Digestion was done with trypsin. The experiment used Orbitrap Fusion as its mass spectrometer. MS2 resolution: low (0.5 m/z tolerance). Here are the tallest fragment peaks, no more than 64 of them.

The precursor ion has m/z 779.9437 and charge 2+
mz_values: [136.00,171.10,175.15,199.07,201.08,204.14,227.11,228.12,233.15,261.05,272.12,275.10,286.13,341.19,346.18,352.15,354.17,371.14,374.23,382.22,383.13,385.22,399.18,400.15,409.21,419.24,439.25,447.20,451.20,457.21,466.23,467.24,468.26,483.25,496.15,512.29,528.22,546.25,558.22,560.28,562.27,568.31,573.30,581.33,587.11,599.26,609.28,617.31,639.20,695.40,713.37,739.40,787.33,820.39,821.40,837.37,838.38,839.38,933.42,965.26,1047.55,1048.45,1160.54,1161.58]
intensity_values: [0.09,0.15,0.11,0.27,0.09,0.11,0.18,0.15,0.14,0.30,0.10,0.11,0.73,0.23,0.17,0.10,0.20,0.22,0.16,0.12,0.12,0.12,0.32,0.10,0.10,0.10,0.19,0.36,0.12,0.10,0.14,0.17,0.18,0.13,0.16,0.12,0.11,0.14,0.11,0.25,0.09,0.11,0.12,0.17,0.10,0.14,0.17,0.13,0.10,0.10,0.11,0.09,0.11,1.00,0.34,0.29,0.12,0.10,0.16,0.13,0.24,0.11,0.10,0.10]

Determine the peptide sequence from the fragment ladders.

A neutral mass of 1557.873 Da follows from the precursor at m/z 779.9437 with charge 2+.

Beginning at water plus a proton (19.018), read the y ions from the C-terminus:
y2 204.14: +185.12 = a gap that could be A + N, or G + K/Q
y3 275.10: +70.96 = A
y4 346.18: +71.08 = A
y5 447.20: +101.02 = T
y6 560.28: +113.08 = L/I
y8 820.39: +260.11 = a gap that could be E + M, or F + L/I, or L/I + M(+15.99), or P + Y
y9 933.42: +113.03 = L/I
y10 1047.55: +114.13 = N
y11 1160.54: +112.99 = L/I
Going from the last y ion to the whole peptide (MH+): 398.34 = residues left unassigned

b series, read from the N-terminus, starting from a proton (1.007):
b2 171.10: +170.09 = a gap that could be A + V, or G + L/I
b3 286.13: +115.03 = D
b4 399.18: +113.05 = L/I
b5 512.29: +113.11 = L/I
b7 739.40: +227.11 = a gap that could be A + R, or K/Q + V, or L/I + N

These singly charged ions give only part of the sequence: (170.09 Da)DLLNL(260.11 Da)LTAA(185.12 Da). L stands for leucine or isoleucine, which have the same mass.

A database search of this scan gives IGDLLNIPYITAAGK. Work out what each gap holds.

IG weighs 170.106, for the gap of 170.09.
PY weighs 260.116, for the gap of 260.11.
GK weighs 185.116, for the gap of 185.12.
The whole peptide comes to 1557.877 Da, against 1557.873 measured.

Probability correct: 0.99
Interpreted peaks: y8 at 820.39, b3 at 286.13, y5 at 447.20, y8 isotope at 821.40, b4 at 399.18, y6 at 560.28, y10 at 1047.55, a4 at 371.14, y9^2+ at 467.24, b6-17 at 609.28, y4 at 346.18, y9 at 933.42, b2 at 171.10, b5 at 512.29, y3 at 275.10, y2 at 204.14, y10 isotope at 1048.45, b4 isotope at 400.15, y11 at 1160.54, imm. Y at 136.00, b7 at 739.40